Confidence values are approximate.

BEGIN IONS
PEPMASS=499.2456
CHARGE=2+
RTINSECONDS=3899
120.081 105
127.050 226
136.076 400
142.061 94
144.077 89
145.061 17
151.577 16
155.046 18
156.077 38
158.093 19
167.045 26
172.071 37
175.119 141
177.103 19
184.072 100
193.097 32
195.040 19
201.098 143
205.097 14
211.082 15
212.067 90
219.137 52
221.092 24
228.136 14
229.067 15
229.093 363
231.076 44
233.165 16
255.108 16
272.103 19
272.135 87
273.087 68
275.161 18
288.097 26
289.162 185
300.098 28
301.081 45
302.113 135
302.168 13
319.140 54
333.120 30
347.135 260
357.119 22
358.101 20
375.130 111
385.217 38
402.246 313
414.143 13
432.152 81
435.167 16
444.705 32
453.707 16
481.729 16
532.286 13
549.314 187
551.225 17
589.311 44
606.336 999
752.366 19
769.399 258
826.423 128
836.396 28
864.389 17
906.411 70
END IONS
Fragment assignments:
y1+: 175.12
y2+: 289.16
y3+: 402.25
y4+: 549.31
y4++: 275.16
y5+: 606.34
y6+: 769.40
y7+: 826.42
b1+: 172.07
b2+: 229.09
y1-NH3+: 158.09
y2-NH3+: 272.14
y3-NH3+: 385.22
y4-NH3+: 532.29
y5-NH3+: 589.31
y6-NH3+: 752.37
b2-H2O+: 211.08
b2-NH3+: 212.07
b3-NH3+: 375.13
b4-NH3+: 432.15
a1+: 144.08
a2+: 201.10
internal-GF-CO: 177.10
internal-GY-CO: 193.10
internal-GF: 205.10
internal-GY: 221.09
internal-IN: 228.14
Imm-F: 120.08
Imm-Y: 136.08
Proposed sequence: (+57.02)-NGYGFINR - 75%
Precursor neutral mass: 996.477 Da

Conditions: The sample was sourced from Homo sapiens. Conditions of this sample: material: CD4+ T helper cells (TH0 culture); treatment: UV crosslinking; extract: oligo-dT RNA interactome capture eluate, RNase treated. Proteins were subjected to digestion with trypsin. The instrument in this experiment was Q Exactive HF; ions were fragmented by HCD.